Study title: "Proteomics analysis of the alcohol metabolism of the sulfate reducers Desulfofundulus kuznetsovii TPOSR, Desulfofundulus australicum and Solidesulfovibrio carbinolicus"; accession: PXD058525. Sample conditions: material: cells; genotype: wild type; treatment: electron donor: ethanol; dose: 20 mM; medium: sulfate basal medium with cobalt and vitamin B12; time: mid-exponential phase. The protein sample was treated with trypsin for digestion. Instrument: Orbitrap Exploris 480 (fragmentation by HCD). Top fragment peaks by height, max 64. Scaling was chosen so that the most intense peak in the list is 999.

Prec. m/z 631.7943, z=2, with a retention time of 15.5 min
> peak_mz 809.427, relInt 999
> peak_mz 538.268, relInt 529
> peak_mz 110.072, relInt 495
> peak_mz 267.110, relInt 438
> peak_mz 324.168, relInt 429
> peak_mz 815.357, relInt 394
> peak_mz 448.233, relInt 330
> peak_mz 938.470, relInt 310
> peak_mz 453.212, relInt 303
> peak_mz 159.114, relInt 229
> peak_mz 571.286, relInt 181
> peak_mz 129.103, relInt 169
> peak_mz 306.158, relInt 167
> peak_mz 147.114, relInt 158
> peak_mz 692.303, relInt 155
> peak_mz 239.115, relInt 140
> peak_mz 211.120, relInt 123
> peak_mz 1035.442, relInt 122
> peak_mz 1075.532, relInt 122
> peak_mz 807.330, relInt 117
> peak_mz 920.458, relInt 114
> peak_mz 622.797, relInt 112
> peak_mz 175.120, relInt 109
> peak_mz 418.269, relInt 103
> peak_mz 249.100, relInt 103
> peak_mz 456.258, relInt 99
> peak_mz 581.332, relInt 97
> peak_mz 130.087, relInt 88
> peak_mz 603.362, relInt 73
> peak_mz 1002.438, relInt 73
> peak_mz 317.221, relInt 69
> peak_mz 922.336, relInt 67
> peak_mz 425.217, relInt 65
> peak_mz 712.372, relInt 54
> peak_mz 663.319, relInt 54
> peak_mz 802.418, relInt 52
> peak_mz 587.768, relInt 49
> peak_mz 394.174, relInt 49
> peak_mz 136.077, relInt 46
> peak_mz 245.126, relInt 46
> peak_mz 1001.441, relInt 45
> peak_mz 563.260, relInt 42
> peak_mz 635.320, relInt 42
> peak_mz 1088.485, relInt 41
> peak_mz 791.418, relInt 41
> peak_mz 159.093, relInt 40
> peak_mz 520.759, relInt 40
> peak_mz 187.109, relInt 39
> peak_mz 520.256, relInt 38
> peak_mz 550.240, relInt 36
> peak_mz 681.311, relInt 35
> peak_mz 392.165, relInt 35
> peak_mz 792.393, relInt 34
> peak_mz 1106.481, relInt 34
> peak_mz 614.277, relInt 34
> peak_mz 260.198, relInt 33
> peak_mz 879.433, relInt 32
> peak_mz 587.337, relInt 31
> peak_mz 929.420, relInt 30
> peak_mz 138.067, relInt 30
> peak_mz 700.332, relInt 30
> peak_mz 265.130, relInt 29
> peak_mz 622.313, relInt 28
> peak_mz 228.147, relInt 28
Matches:
1. ARLDDEDWSR - 99%
Modifications: none
Calculated monoisotopic mass: 1261.5687 Da
Mass error: +4.2 ppm
Bonds covered: 7 of 9
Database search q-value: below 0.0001
Protein match: Replicative DNA helicase (C3Y92_12510, A0A4V0YQZ3)
Position in protein: 295-304
Observed mass: 1261.574 Da
Order not fixed by the main ion series: A1-R2, L3-D4
Peak annotations: Imm-W at 159.093; y1+ at 175.120; b2-NH3+ at 211.120; b2+ at 228.147; y2-NH3+ at 245.126; y3+ at 448.233; b4+ at 456.258; y4+ at 563.260; b5+ at 571.286; y9-NH3++ at 587.768; y5+ at 692.303; b6+ at 700.332; y6+ at 807.330; b7+ at 815.357; b8+ at 1001.441; y8+ at 1035.442
Probable co-eluting peptide: SVHEPMYTGLK, charge 2, m/z 631.32; its peaks: y1+ at 147.114; b2+ at 187.109; y2+ at 260.198; y3+ at 317.221; b3+ at 324.168; y4+ at 418.269; b4+ at 453.212; y5+ at 581.332; b6+ at 681.311; y6+ at 712.372; y7+ at 809.427; y8+ at 938.470; b9+ at 1002.438; y9+ at 1075.532